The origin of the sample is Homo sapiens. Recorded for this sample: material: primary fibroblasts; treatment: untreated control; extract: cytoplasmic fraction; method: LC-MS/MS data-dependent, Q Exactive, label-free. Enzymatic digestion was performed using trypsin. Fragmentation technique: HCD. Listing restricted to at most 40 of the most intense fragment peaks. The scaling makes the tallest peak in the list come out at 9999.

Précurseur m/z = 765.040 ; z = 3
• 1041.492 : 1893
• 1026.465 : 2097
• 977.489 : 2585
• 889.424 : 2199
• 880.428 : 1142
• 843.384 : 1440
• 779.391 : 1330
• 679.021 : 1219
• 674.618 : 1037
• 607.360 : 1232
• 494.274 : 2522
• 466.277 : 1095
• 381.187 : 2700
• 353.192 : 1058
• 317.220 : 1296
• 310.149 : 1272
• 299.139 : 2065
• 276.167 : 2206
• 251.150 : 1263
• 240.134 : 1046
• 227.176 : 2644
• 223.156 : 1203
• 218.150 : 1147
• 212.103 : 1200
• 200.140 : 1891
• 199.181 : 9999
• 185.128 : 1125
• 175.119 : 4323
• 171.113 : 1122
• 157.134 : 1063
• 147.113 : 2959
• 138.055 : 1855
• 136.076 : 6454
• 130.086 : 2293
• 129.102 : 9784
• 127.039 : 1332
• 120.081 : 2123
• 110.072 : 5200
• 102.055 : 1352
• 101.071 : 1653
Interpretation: IIATAHIKC(cam)EDPTSYM(ox)EVAK
How sure: high
Could also be: none
Mods: carbamidomethylation on C9 and oxidation on M16
Chemical formula: C99H161N25O33S2
Theoretical neutral mass: 2292.1130 Da
Matched intensity: 60%
Bonds covered: 6 of 19
Source protein: Proton-coupled zinc antiporter SLC30A1 (SLC30A1, Q9Y6M5)
Position in protein: 382-401
Protein's organism: Homo sapiens
Precursor neutral mass: 2292.098 Da
Stretches of unproven order: A3-H6, I7-D11, P12-E17
Explained peaks: 102.055 imm. E; 110.072 imm. H; 129.102 y1-18; 130.086 y1-17; 136.076 imm. Y; 147.113 y1; 199.181 a2; 200.140 y2-18; 218.150 y2; 227.176 b2; 310.149 internal TAH; 317.220 y3; 381.187 internal ATAH; 607.360 b6; 779.391 y7-64; 977.489 y9-64; 1041.492 y9